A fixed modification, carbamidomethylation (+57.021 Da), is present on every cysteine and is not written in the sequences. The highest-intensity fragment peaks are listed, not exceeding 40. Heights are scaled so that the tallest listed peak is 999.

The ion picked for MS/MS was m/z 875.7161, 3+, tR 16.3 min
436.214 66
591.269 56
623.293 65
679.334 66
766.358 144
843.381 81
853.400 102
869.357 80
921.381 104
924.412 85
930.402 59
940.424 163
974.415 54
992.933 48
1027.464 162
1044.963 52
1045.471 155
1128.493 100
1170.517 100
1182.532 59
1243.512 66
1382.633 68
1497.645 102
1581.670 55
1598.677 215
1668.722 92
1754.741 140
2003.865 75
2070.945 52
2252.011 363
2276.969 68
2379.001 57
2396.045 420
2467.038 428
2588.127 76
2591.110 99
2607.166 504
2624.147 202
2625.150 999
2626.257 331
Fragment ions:
436.214 y4
679.334 y7 +GSV
766.358 y8 +S
853.400 y9 +S
940.424 y10 +S
1027.464 y11 +S
1128.493 y12 +T
1044.963 y22++
2252.011 y23 +Y
2396.045 y25 +GS
924.412 b10
1382.633 b15
1497.645 b16 +D
1598.677 b17 +T
843.381 b18++ +S
930.402 b20++ +SS
2003.865 b22 +SG
2276.969 b25 +SVS
1182.532 b26++ +S
992.933 y21-NH3++
2070.945 y22-H2O
2379.001 y25-NH3
1581.670 b17-NH3
1668.722 b18-NH3
1754.741 b19-H2O
921.381 b20-H2O++
2625.150 prec
First choice: SAAGSYSGSRTGVNSDTSSSSGSVSSSR
Confidence: very strong
PTMs: none
Molecular formula: C100H165N35O48
Theoretical neutral mass: 2624.1546 Da
Mass error: -10.7 ppm
Share of listed intensity explained: 64%
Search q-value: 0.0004
Protein match: Fibroin 2A (A0A8K1SRZ6)
Protein positions: 1622-1649
Observed mass: 2624.126 Da
Residues whose order the peaks leave open: S1-A3, G4-S5, S7-R10, T11-S15, S23-V24, S27-R28

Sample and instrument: For digestion, trypsin was used. Tandem mass spectra were obtained on timsTOF Pro.